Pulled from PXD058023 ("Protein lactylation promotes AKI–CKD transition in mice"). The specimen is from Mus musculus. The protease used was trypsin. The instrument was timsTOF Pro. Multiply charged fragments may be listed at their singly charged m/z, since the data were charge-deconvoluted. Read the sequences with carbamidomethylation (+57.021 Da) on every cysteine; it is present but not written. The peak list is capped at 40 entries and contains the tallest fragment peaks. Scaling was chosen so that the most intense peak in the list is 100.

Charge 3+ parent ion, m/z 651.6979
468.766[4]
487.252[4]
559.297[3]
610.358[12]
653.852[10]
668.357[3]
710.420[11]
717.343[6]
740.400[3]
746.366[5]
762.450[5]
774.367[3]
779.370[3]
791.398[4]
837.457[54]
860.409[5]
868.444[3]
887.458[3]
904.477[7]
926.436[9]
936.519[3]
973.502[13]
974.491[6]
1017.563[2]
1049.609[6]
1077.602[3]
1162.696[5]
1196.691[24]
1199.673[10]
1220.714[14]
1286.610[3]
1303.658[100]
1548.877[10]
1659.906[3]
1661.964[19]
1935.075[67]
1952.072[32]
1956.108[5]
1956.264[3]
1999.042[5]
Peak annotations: 468.766 (y8^2) | 610.358 (y11^2) | 710.420 (y12^2) | 717.343 (b5-NH3) | 740.400 (y6) | 774.367 (b6-NH3) | 791.398 (b6) | 837.457 (y7) | 887.458 (b7-NH3) | 904.477 (b7) | 936.519 (y8) | 1017.563 (b8) | 1049.609 (y9) | 1162.696 (y10) | 1548.877 (y13) | 1659.906 (b14-H2O) | 1661.964 (y14)
Proposed peptide: QYLEK[Lactyl]GLLVPDHVITR
Confidence: fairly high, 90%
Modified residues: lactylation on K5
Elemental formula: C89H145N23O26
Intensity explained: 32%
Backbone bonds with an ion: 9 of 15
Protein match: Adenylate kinase 4, mitochondrial (Ak4, Q9WUR9)
Measured neutral mass: 1952.072 Da
Residues the ladder does not order: Q1-Y2, D11-R16